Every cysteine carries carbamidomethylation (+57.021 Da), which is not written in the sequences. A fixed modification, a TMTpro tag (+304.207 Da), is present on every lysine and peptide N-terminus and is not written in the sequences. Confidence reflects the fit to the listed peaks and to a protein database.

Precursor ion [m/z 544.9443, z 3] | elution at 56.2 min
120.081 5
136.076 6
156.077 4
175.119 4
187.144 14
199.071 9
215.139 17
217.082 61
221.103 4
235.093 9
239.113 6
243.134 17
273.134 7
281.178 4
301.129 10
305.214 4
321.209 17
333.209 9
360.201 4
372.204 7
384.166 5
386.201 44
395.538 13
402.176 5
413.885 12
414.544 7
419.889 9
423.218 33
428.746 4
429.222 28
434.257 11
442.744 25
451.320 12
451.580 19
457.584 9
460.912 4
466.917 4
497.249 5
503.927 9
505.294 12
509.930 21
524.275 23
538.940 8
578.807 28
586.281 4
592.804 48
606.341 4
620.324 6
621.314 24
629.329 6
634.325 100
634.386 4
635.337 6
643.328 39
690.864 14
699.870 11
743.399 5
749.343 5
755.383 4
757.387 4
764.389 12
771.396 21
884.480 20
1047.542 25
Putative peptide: EAEHLYHTLES, 99%
PTMs: only the fixed ones
Calculated monoisotopic mass: 1631.8116 Da
Error: -0.3 ppm
Intensity explained: 54%
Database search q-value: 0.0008
From protein: CLIP-associating protein 1 (Clasp1, Q80TV8)
Protein's organism: Mus musculus
Precursor neutral mass: 1631.811 Da
Cleavage: one end was not made by the enzyme
Order not fixed by the main ion series: E3-H4
Peak annotations:
235.093  y2
586.281  y5
749.343  y6
434.257  b1
505.294  b2
771.396  b4
386.201  b4^2+
884.480  b5
442.744  b5^2+
1047.542  b6
524.275  b6^2+
592.804  b7^2+
643.328  b8^2+
699.870  b9^2+
764.389  b10^2+
217.082  y2-18
690.864  b9-18^2+
755.383  b10-18^2+
606.341  a3
743.399  a4
538.940  precursor-18^3+
187.144  int. TL-28
215.139  int. TL
221.103  int. HT-18
239.113  int. HT
243.134  int. LE
273.134  int. YH-28
301.129  int. YH
384.166  int. YHT-18
402.176  int. YHT
136.076  imm. Y
305.214  cleaved tag

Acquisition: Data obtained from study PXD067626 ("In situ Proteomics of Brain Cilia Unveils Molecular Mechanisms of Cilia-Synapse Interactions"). The sample material stems from Mus musculus. Conditions of this sample: extract: streptavidin-enriched biotinylated proteins; fraction: fraction 2. The digest was prepared with trypsin. Method used for fragmentation: HCD.